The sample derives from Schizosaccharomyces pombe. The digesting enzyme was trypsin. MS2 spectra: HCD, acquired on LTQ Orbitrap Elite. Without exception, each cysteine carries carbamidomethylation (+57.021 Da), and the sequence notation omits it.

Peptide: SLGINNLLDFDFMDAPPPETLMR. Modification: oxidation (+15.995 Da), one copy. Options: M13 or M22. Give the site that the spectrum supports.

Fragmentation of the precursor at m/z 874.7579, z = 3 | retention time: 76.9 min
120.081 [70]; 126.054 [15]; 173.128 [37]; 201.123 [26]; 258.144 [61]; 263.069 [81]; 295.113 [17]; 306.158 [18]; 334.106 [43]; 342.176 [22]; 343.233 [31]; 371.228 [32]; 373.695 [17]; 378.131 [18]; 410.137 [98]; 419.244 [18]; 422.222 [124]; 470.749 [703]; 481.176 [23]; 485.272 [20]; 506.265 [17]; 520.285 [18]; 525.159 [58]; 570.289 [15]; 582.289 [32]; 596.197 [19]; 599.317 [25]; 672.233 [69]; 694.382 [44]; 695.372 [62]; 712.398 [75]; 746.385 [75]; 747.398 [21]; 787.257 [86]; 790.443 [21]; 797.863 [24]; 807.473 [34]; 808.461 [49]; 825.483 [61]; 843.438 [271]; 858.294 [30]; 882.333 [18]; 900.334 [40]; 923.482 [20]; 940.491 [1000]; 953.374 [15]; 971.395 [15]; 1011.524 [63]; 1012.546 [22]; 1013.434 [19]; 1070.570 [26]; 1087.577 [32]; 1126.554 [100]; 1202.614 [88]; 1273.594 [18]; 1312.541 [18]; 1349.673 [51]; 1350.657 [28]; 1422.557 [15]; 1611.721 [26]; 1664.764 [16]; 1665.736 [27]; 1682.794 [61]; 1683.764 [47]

site: M13 | peptide: SLGINNLLDFDFM(+15.99)DAPPPETLMR. Localization to M13 is in line with y7^2+ at 422.222, y8^2+ at 470.749 and y7 at 843.438; localization to M22 is not.

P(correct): 99%
Ions assigned:
immonium F: 120.081
a2: 173.128
b2: 201.123
b3: 258.144
int(M(+15.99)D): 263.069
int(FM(+15.99)): 295.113
y2: 306.158
int(M(+15.99)DA): 334.106
int(INN): 342.176
a4: 343.233
b4: 371.228
y6^2+: 373.695
int(DFD): 378.131
int(DFM(+15.99)): 410.137
y3: 419.244
y7^2+: 422.222
y8^2+: 470.749
int(FM(+15.99)DA): 481.176
b5: 485.272
y9^2+: 506.265
y4: 520.285
b6-NH3: 582.289
b6: 599.317
b7-H2O: 694.382
b7-NH3: 695.372
b7: 712.398
y6: 746.385
b8-H2O: 807.473
b8-NH3: 808.461
b8: 825.483
y7: 843.438
b9-NH3: 923.482
y9: 1011.524
b10: 1087.577
y10: 1126.554
b11: 1202.614
y11: 1273.594
b12: 1349.673
b14: 1611.721
b15-H2O: 1664.764
b15-NH3: 1665.736